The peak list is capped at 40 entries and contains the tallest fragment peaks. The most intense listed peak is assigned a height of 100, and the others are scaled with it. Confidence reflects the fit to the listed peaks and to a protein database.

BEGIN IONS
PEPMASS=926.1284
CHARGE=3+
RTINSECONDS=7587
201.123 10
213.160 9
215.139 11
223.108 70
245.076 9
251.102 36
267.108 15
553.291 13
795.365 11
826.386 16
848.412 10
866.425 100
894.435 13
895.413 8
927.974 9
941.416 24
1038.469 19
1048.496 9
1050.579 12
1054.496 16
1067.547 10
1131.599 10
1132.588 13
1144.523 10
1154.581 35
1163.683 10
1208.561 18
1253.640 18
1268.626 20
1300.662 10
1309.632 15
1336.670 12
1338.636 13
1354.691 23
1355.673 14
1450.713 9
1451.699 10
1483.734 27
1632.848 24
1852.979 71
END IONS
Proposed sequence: SYVNDVSIHEPILTGLGDPSEYKDK (probable, 90%)
Modified residues: none | Calculated mass: 2775.3603 Da | Share of listed intensity explained: 45% | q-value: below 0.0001 | Order taken from the database: S1-Y2, V3-E10, P11-L13, G15-L16, G17-D18, P19-E21, Y22-K25
Matched peaks: 866.425 y7, 223.108 a2, 251.102 b2, 1632.848 y15, 1038.469 y9, 1208.561 y11, 267.108 internal HE, 1309.632 y12, 553.291 y4, 215.139 internal LT, 848.412 y7-H2O, 201.123 internal SI, 1144.523 b10, 1450.713 b13-NH3

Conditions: Organism of origin: Schistosoma mansoni. Sample details: material: male head; time: adult, 45 days after mouse infection; sex: male. For digestion, trypsin was used.